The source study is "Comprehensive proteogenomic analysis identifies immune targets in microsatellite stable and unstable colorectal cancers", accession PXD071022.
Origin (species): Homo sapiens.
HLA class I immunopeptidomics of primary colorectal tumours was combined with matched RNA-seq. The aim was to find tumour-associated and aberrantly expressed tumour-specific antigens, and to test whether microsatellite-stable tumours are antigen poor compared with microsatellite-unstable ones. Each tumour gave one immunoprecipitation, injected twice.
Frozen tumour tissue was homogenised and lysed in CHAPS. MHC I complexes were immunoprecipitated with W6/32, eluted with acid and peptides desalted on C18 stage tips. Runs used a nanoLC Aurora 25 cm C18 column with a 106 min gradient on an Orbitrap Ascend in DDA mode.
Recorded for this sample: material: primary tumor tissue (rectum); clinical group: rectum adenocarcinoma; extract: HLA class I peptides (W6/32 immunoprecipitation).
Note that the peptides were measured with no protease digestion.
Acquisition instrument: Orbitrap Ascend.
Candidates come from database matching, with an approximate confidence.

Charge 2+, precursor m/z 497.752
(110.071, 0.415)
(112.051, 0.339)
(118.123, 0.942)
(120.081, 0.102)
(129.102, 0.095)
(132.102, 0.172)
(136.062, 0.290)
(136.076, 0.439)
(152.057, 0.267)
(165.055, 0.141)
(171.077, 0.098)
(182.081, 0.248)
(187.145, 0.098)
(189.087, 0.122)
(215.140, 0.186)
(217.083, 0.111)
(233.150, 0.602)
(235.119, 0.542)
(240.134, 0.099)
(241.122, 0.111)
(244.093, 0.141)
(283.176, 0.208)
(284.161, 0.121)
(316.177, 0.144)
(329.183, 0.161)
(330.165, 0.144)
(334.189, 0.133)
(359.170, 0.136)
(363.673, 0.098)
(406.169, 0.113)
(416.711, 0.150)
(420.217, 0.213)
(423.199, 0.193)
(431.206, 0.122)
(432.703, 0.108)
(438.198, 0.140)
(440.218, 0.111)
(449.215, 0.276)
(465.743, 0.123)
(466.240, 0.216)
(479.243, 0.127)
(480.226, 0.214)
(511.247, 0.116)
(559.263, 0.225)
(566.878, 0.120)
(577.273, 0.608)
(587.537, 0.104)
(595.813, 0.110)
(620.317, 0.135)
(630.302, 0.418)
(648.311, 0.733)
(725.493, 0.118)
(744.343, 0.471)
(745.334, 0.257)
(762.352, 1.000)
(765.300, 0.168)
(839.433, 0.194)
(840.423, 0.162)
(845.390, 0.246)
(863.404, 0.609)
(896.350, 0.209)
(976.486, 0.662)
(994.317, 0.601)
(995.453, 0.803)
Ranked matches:
  HPVDQANTL	secure, 99%
Bonds covered: 7 of 8
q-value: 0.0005
Protein match: Bridge-like lipid transfer protein family member 3B (BLTP3B, A0JNW5)
Protein positions: 874-882
Organism: Homo sapiens
Residues the ladder does not order: H1-P2
Marked peaks: 110.071 (immonium H), 132.102 (y1), 215.140 (y2-H2O), 233.150 (y2), 235.119 (b2), 244.093 (int DQ), 316.177 (b3-H2O), 329.183 (y3-H2O), 330.165 (y3-NH3), 334.189 (b3), 423.199 (b8-H2O++), 431.206 (b4-H2O), 449.215 (b4), 559.263 (b5-H2O), 577.273 (b5), 620.317 (a6), 630.302 (b6-H2O), 648.311 (b6), 744.343 (b7-H2O), 745.334 (b7-NH3), 762.352 (b7), 839.433 (y8-H2O), 845.390 (b8-H2O), 863.404 (b8)